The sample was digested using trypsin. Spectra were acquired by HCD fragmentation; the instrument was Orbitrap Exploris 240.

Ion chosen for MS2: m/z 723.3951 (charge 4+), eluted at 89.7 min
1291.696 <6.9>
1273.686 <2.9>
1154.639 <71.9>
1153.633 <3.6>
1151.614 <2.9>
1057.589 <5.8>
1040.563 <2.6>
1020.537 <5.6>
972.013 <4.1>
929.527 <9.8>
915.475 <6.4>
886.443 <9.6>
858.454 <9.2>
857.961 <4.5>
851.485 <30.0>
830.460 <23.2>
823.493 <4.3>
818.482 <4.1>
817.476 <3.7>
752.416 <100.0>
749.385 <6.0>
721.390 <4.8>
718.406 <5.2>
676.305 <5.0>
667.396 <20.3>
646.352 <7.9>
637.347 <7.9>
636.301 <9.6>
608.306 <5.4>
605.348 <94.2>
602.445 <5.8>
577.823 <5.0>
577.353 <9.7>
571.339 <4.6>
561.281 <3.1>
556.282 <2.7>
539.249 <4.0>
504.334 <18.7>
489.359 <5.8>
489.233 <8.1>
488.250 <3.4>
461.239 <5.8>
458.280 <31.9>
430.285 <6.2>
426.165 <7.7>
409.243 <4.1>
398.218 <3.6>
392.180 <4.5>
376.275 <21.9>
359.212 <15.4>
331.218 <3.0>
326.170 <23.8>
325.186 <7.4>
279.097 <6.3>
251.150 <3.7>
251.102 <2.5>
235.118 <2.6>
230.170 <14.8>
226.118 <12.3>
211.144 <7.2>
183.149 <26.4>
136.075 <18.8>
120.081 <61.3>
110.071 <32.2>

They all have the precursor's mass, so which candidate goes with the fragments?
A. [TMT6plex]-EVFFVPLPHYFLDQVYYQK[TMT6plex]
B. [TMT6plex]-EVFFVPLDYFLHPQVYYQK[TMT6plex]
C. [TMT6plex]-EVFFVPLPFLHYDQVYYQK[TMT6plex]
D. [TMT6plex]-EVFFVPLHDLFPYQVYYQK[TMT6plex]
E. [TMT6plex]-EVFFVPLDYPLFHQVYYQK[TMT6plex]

B fits best.

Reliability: 99%
What each peak is: immonium H = 110.07 | immonium F = 120.08 | immonium Y = 136.08 | PL-CO internal = 183.15 | PL internal = 211.14 | PQ internal = 226.12 | tag ion = 230.17 | HP internal = 235.12 | DY-CO internal = 251.10 | LH internal = 251.15 | DY internal = 279.10 | PQV internal = 325.19 | PLD internal = 326.17 | a1 = 331.22 | b1 = 359.21 | y1 = 376.28 | LDY internal = 392.18 | FLH internal = 398.22 | DYF internal = 426.17 | a2 = 430.29 | b2 = 458.28 | PQVY internal = 488.25 | PLDY internal = 489.23 | y2 = 504.33 | LDYF internal = 539.25 | YFLH internal = 561.28 | a3 = 577.35 | y7²⁺ = 577.82 | b3 = 605.35 | PLDYF internal = 636.30 | y8²⁺ = 646.35 | y3 = 667.40 | PLDYFL internal = 749.39 | b4 = 752.42 | a5 = 823.49 | y4 = 830.46 | b5 = 851.49 | y11²⁺ = 857.96 | y12²⁺ = 915.48 | y5 = 929.53 | y13²⁺ = 972.01 | y14²⁺ = 1020.54 | y6-NH3 = 1040.56 | y6 = 1057.59 | y7 = 1154.64 | y8 = 1291.70